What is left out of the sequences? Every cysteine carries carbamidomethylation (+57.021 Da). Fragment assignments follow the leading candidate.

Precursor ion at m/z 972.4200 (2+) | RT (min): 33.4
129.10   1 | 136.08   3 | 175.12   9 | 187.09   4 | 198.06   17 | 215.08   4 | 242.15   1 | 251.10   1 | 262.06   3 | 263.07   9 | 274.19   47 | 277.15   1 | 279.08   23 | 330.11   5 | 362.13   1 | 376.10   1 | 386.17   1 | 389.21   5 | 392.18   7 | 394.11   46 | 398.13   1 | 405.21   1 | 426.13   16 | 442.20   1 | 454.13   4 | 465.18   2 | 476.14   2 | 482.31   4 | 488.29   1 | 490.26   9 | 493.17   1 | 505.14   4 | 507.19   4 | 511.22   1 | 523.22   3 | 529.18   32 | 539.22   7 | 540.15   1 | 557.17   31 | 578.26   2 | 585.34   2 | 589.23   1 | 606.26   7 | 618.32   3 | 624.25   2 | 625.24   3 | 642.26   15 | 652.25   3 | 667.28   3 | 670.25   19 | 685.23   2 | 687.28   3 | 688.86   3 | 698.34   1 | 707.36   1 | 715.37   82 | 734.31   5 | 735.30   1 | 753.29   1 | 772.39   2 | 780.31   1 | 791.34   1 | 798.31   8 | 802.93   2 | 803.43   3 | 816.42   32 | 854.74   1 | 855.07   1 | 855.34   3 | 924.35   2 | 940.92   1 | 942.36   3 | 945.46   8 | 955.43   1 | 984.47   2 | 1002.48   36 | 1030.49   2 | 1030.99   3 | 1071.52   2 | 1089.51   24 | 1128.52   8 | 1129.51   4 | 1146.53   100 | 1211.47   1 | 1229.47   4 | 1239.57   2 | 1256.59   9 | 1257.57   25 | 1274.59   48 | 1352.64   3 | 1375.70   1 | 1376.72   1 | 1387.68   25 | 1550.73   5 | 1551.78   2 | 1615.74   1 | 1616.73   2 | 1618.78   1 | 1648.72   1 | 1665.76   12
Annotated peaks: 175.12 y1 +R, 274.19 y2 +V, 389.21 y3 +D, 490.26 y4 +T, 618.32 y5 +Q, 715.37 y6 +P, 816.42 y7 +T, 945.46 y8 +E, 1002.48 y9 +G, 1089.51 y10 +S, 1146.53 y11 +G, 1274.59 y12 +Q, 1387.68 y13 +L, 1550.73 y14 +Y, 1665.76 y15 +D, 279.08 b2 +MM[+15.9949], 394.11 b3 +D, 557.17 b4 +Y, 670.25 b5 +L, 798.31 b6 +Q, 855.34 b7 +G, 942.36 b8 +S, 1229.47 b11 +GET, 698.34 y6-NH3, 984.47 y9-H2O, 1128.52 y11-H2O, 1129.51 y11-NH3, 1256.59 y12-H2O, 1257.57 y12-NH3, 1648.72 y15-NH3, 215.08 b2-CH4SO, 330.11 b3-CH4SO, 376.10 b3-H2O, 493.17 b4-CH4SO, 606.26 b5-CH4SO, 652.25 b5-H2O, 734.31 b6-CH4SO, 780.31 b6-H2O, 791.34 b7-CH4SO, 924.35 b8-H2O, 1211.47 b11-H2O, 529.18 a4, 642.26 a5, 242.15 int(LQ), 263.07 int(M[+15.9949]D), 277.15 int(YL), 392.18 int(DYL), 405.21 int(YLQ), 426.13 int(M[+15.9949]DY), 539.22 int(M[+15.9949]DYL), 136.08 Y immonium
Best match: MM[+15.9949]DYLQGSGETPQTDVR - 0.55; alternatively M[+15.9949]MDYLQGSGETPQTDVR - 0.30
These differ only in where the modification sits.
Organism: Homo sapiens

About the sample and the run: The sample material stems from Homo sapiens. Protease: trypsin. Precursors were fragmented using HCD.